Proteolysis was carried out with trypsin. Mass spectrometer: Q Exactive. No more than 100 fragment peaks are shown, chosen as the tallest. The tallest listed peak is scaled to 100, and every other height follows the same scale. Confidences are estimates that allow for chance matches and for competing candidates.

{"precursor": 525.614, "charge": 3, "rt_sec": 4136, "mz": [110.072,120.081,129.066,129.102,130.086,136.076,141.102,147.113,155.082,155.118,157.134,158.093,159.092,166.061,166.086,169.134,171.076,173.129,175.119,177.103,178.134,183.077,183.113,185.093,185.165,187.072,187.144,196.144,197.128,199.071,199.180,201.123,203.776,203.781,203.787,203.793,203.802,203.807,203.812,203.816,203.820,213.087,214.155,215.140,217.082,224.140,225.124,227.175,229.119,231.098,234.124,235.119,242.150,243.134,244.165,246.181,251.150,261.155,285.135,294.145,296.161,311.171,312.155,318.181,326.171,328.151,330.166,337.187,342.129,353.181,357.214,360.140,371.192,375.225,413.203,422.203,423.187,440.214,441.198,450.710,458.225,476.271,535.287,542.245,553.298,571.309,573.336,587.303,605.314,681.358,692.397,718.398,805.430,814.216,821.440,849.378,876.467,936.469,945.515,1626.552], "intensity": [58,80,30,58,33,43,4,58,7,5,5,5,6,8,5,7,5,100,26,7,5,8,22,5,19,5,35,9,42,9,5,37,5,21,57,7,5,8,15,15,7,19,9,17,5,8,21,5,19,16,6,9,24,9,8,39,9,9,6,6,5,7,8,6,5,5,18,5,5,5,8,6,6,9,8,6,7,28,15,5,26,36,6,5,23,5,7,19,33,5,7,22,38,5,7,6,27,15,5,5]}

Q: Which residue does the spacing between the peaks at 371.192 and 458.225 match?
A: The match is serine (S): gap 87.033, residue mass 87.032.

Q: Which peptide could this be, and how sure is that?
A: QLESLQASLETEVK
P(correct): 99%

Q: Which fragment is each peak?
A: y1-H2O at 129.10; y1-NH3 at 130.09; y1 at 147.11; a2 at 214.16; b2-H2O at 224.14; b2-NH3 at 225.12; b2 at 242.15; y2 at 246.18; int(LES-H2O) at 312.16; int(LES) at 330.17; int(ETE-H2O) at 342.13; b3-H2O at 353.18; y3-H2O at 357.21; int(ETE) at 360.14; b3 at 371.19; y3 at 375.23; b4-H2O at 440.21; b4-NH3 at 441.20; b4 at 458.23; y4 at 476.27; b5-H2O at 553.30; b5 at 571.31; y5-H2O at 587.30; y5 at 605.31; b6-H2O at 681.36; y6 at 718.40; y7 at 805.43; y8 at 876.47

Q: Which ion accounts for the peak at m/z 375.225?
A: m/z 375.225 is labelled y3, which refers to the last 3 residues (EVK), charge 1+.